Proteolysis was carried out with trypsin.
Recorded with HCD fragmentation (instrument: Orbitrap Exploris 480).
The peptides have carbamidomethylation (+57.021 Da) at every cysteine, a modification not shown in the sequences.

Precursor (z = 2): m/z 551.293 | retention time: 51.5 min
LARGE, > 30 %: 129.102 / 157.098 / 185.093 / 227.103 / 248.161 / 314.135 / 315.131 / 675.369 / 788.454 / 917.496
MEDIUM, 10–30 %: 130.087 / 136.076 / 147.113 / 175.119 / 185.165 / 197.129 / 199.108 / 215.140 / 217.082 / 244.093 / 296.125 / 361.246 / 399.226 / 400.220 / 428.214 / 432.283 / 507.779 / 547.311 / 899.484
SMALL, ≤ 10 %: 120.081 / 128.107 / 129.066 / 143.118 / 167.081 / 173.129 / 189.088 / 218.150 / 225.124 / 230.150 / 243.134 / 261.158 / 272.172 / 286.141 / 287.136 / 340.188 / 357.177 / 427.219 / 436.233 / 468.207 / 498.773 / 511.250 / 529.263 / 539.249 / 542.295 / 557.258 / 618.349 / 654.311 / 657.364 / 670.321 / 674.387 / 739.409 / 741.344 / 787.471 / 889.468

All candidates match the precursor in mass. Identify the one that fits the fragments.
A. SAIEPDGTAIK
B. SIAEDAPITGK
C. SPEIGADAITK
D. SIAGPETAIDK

Answer: C, SPEIGADAITK. Series b and y, matched ions: 3 for A, 2 for B, 14 for C and 3 for D.

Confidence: 99%
Explained peaks: 147.113 = y1, 248.161 = y2, 361.246 = y3, 432.283 = y4, 547.311 = y5, 618.349 = y6, 675.369 = y7, 788.454 = y8, 917.496 = y9, 507.779 = y10(2+), 185.093 = b2, 314.135 = b3, 427.219 = b4, 741.344 = b8, 129.102 = y1-H2O, 130.087 = y1-NH3, 230.150 = y2-H2O, 657.364 = y7-H2O, 899.484 = y9-H2O, 498.773 = y10-H2O(2+), 167.081 = b2-H2O, 296.125 = b3-H2O, 157.098 = a2, 286.141 = a3, 399.226 = a4, 542.295 = parent-H2O(2+), 129.066 = GA internal, 197.129 = IT-H2O internal, 199.108 = PE-CO internal, 215.140 = IT internal, 225.124 = EI-H2O internal, 227.103 = PE internal, 243.134 = EI internal, 244.093 = GAD internal, 315.131 = GADA internal, 340.188 = PEI internal, 357.177 = IGAD internal